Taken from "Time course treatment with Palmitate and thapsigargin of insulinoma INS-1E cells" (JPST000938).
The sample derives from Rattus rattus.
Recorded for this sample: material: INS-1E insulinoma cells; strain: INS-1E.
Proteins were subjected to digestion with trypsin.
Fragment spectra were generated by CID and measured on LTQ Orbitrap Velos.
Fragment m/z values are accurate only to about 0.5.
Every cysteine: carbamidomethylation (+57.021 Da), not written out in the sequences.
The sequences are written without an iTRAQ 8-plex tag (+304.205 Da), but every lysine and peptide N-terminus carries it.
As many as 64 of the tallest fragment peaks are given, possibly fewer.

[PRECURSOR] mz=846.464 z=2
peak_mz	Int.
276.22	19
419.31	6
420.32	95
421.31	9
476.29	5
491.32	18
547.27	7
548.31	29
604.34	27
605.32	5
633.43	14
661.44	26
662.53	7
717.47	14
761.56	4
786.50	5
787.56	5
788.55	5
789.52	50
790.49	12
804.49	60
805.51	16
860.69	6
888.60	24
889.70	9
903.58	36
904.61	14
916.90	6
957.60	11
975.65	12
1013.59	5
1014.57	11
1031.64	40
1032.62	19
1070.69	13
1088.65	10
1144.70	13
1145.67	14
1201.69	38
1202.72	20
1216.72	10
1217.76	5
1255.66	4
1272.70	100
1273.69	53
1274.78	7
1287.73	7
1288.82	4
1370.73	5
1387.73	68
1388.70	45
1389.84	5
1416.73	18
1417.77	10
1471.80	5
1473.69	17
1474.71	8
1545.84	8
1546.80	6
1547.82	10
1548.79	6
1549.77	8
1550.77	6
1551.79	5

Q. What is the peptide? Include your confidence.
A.
1) DAGLQVSLGAAETR [almost certain]

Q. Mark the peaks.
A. 276.22 is y2 | 420.32 is b1 | 421.31 is b1 M+1 | 476.29 is y4 | 491.32 is b2 | 547.27 is y5 | 548.31 is b3 | 604.34 is y6 | 605.32 is y6 M+1 | 633.43 is a4 | 661.44 is b4 | 662.53 is b4 M+1 | 717.47 is y7 | 761.56 is a5 | 786.50 is y8-H2O | 789.52 is b5 | 790.49 is b5 M+1 | 804.49 is y8 | 805.51 is y8 M+1 | 860.69 is a6 | 888.60 is b6 | 889.70 is b6 M+1 | 903.58 is y9 | 904.61 is y9 M+1 | 957.60 is b7-H2O | 975.65 is b7 | 1013.59 is y10-H2O | 1014.57 is y10-NH3 | 1031.64 is y10 | 1032.62 is y10 M+1 | 1070.69 is b8-H2O | 1088.65 is b8 | 1144.70 is y11 | 1145.67 is b9 | 1201.69 is y12 | 1202.72 is y12 M+1 | 1216.72 is b10 | 1217.76 is b10 M+1 | 1255.66 is y13-NH3 | 1272.70 is y13 | 1273.69 is y13 M+1 | 1287.73 is b11 | 1288.82 is b11 M+1 | 1416.73 is b12 | 1417.77 is b12 M+1

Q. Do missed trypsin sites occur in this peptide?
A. No, none.

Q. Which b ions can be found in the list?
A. b1, b2, b3, b4, b5, b6, b7, b8, b9, b10, b11 and b12.

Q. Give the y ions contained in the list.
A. y2, y4, y5, y6, y7, y8, y9, y10, y11, y12 and y13.